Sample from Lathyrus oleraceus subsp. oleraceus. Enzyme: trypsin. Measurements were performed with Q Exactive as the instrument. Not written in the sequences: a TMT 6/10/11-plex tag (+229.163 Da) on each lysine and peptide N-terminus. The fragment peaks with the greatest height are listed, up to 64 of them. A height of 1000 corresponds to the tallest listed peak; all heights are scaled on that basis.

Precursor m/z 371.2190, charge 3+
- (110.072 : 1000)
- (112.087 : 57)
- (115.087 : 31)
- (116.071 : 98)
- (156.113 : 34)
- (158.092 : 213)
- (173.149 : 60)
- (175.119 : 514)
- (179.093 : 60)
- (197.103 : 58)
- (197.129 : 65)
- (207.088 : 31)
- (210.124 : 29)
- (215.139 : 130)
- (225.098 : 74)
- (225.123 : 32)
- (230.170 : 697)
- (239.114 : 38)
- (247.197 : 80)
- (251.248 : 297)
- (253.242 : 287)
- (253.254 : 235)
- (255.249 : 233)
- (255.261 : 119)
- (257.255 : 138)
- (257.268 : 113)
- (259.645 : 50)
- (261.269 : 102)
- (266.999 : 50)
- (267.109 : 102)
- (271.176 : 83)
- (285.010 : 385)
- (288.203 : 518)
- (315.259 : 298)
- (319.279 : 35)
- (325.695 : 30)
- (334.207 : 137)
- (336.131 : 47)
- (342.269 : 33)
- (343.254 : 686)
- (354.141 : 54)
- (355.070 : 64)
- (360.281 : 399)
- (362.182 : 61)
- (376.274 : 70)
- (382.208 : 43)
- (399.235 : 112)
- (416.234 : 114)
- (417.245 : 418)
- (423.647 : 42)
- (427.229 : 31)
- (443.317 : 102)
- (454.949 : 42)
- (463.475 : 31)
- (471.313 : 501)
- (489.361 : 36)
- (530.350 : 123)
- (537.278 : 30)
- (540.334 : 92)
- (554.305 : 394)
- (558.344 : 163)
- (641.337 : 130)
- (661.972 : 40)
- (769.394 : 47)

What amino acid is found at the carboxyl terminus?
R, arginine.

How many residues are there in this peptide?
7 residues long.

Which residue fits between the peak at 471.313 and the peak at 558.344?
Measured gap 87.031 versus residue mass 87.032: a match to serine (S).

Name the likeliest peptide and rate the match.
LQSHELR 99%

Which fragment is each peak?
* 110.072 = imm(H)
* 230.170 = whole tag
* 343.254 = b1
* 288.203 = y2
* 175.119 = y1
* 471.313 = b2
* 417.245 = y3
* 554.305 = y4
* 315.259 = a1
* 158.092 = y1-NH3
* 558.344 = b3
* 641.337 = y5
* 530.350 = a3
* 399.235 = y3-H2O
* 267.109 = int HE
* 443.317 = a2
* 540.334 = b3-H2O
* 271.176 = y2-NH3
* 225.098 = int SH
* 197.103 = int SH-CO
* 112.087 = imm(R-NH3)
* 354.141 = int SHE
* 336.131 = int SHE-H2O
* 769.394 = y6
* 239.114 = int HE-CO
* 207.088 = int SH-H2O
* 537.278 = y4-NH3